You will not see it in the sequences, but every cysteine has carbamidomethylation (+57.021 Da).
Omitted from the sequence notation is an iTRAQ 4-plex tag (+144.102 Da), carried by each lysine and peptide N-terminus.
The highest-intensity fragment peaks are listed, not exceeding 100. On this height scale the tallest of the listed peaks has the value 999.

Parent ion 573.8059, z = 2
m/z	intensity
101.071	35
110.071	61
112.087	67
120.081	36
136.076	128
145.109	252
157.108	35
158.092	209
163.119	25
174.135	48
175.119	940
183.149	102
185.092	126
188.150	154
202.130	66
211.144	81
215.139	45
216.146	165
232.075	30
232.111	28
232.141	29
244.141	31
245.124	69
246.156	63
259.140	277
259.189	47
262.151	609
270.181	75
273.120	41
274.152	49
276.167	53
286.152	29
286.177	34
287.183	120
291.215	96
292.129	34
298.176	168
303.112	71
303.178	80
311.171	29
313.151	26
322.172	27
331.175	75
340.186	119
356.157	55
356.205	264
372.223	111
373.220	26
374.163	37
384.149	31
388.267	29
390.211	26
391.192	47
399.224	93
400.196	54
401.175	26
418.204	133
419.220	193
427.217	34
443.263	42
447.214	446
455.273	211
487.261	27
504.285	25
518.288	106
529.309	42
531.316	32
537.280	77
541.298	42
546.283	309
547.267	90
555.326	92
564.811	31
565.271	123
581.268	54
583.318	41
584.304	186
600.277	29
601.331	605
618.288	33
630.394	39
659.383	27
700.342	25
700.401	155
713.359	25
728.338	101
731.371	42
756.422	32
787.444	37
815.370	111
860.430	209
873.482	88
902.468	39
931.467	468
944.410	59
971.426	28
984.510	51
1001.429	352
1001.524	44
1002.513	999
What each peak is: 175.119 y1; 262.151 y2; 601.331 y5; 931.467 y8; 447.214 b3; 546.283 b4; 145.109 whole tag; 860.430 y7; 158.092 y1-NH3; 419.220 a3; 584.304 y5-NH3; 216.146 b1; 700.401 y6; 188.150 a1; 287.183 b2; 340.186 int(PIE); 518.288 a4; 183.149 int(PI-CO); 211.144 int(PI); 245.124 y2-NH3; 112.087 imm(R-NH3); 259.189 a2; 391.192 y3; 583.318 y5-H2O; 374.163 y3-NH3; 157.108 y1-H2O; 427.217 int(PIES); 756.422 b6; 244.141 y2-H2O; 232.075 int(AC)
Peptide: AACVPIESR - 99%
Theoretical neutral mass: 1145.5985 Da
Precursor error: -1.1 ppm
Explained intensity: 51%
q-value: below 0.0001
Organism: Mus musculus
Neutral mass: 1145.597 Da
Stretches of unproven order: P5-I6

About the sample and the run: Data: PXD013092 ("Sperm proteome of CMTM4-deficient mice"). Sample from Mus musculus. Conditions of this sample: material: sperm; itraq mix: Cmtm4 knockout and wild type. The digesting enzyme was trypsin. Instrument: Q Exactive.